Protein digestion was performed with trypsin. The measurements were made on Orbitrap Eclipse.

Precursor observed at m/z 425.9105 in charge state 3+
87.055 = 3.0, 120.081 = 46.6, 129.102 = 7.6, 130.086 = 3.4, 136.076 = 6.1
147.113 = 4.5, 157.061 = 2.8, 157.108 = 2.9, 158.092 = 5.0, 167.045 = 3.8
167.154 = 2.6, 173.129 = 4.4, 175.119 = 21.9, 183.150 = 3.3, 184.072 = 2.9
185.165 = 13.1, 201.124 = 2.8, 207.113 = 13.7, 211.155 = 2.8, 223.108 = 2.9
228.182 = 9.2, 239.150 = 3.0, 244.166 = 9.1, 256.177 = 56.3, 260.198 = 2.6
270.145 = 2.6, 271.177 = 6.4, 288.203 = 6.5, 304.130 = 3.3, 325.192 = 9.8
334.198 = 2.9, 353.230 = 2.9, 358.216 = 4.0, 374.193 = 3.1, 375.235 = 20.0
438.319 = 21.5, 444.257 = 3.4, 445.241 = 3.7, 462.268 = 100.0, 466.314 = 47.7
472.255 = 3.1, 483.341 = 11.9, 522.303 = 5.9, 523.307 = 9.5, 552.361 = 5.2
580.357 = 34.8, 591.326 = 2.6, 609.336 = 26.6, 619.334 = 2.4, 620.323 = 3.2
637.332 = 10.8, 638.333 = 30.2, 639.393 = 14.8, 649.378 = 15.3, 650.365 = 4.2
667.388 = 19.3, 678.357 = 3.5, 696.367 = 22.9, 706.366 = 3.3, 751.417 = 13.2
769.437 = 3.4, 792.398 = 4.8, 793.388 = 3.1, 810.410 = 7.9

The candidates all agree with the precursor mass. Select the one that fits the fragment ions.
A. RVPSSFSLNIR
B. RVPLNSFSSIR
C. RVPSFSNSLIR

Option: B; peptide: RVPLNSFSSIR.

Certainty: very high
Assignments: immonium N 87.055 | b2-NH3++ 120.081 | y1-H2O 157.108 | y1-NH3 158.092 | internal SI-CO 173.129 | y1 175.119 | internal SI 201.124 | a2 228.182 | b2-NH3 239.150 | b2 256.177 | y2-NH3 271.177 | y2 288.203 | b6-H2O++ 325.192 | b6++ 334.198 | b3 353.230 | y3 375.235 | a4 438.319 | y4-H2O 444.257 | y4-NH3 445.241 | y4 462.268 | b4 466.314 | a5 552.361 | b5 580.357 | y5-H2O 591.326 | y5 609.336 | a6 639.393 | b6-H2O 649.378 | b6-NH3 650.365 | b6 667.388 | y6-H2O 678.357 | y6 696.367 | y7-H2O 792.398 | y7-NH3 793.388 | y7 810.410